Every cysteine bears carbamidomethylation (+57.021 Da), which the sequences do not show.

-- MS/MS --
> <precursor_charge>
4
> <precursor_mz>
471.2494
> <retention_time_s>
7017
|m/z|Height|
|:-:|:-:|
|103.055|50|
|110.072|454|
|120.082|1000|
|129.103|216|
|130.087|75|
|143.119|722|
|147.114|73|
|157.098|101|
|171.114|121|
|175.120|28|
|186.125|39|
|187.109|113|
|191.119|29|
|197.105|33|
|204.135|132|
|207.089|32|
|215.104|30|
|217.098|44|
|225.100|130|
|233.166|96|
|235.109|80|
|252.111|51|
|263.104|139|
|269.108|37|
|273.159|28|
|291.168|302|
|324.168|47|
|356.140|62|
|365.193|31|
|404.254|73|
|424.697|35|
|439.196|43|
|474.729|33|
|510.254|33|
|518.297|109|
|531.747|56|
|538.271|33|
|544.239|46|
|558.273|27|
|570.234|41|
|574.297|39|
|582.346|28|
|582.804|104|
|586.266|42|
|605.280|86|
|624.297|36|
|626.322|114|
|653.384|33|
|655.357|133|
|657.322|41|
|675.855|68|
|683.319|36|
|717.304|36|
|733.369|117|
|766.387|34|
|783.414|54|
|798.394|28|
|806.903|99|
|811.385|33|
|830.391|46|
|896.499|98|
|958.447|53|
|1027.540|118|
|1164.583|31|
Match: VGLFDVSHMLQHNISGK (prob. 0.99)
Modified residues: none; Chemical formula: C83H132N24O24S; Precursor mass error: +6.3 ppm; Explained intensity: 84%; Neutral mass: 1880.968 Da; Order taken from the database: V1-G2
Assigned peaks: 120.08 immonium F, 143.12 int GL-28, 110.07 immonium H, 291.17 y3, 129.10 a2, 263.10 int FD, 655.36 y6, 204.14 y2, 225.10 int SH, 171.11 int GL, 1027.54 y9, 733.37 y13(2+), 626.32 y11(2+), 187.11 y2-17, 518.30 y5, 582.80 y10(2+), 157.10 b2, 806.90 y14(2+), 896.50 y8, 235.11 int FD-28, 130.09 y1-17, 404.25 y4, 147.11 y1, 675.86 y12(2+), 356.14 int SHM, 783.41 y7, 252.11 int HN, 324.17 int VSH, 439.20 int DVSH, 186.13 y2-18, 269.11 int HM, 766.39 y7-17, 538.27 y14(3+), 197.11 int SH-28, 510.25 int HMLQ, 207.09 int SH-18, 365.19 int HNI, 215.10 int DV, 273.16 y3-18, 798.39 y14-17(2+)

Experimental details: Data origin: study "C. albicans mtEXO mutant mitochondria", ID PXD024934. The biological source of the sample is Candida albicans. Experimental condition: material: isolated mitochondria; extract: FASP trypsin digest. Digestion of the proteins employed trypsin. Precursors were fragmented using HCD; instrument: LTQ Orbitrap Elite.